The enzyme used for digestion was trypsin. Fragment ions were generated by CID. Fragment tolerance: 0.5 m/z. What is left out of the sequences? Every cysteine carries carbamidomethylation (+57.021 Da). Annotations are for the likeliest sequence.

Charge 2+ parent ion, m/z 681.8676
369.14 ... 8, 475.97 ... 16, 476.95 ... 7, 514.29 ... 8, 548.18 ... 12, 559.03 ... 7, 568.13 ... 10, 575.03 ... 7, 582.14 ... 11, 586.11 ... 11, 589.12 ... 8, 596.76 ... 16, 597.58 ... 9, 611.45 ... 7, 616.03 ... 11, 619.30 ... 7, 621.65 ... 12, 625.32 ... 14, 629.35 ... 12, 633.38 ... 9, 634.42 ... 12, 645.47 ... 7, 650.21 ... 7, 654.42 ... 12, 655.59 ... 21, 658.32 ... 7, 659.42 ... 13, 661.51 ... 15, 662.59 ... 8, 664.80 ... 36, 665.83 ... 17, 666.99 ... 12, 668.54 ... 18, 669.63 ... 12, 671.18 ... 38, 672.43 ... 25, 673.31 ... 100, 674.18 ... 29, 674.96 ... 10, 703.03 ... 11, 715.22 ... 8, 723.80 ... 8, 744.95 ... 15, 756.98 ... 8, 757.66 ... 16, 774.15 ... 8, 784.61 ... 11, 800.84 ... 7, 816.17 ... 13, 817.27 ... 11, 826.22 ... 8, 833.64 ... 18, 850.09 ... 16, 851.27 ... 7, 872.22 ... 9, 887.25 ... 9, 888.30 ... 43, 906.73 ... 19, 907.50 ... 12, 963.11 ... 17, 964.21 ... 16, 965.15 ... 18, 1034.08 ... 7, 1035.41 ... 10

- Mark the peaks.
  y4 475.97
y4 isotope 476.95
y5 589.12
y11^2+ 596.76
b8 774.15
y7 816.17
b9 887.25
y8 963.11

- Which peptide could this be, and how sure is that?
  GLSAAFNLIEEAK, 98%

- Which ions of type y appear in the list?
  y4, y5, y7, y8 and y11.

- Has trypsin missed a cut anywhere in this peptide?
  Missed cleavages: none.

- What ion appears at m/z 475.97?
  The ion observed at m/z 475.97 is y4. It represents the last 4 residues (EEAK), charge 1+.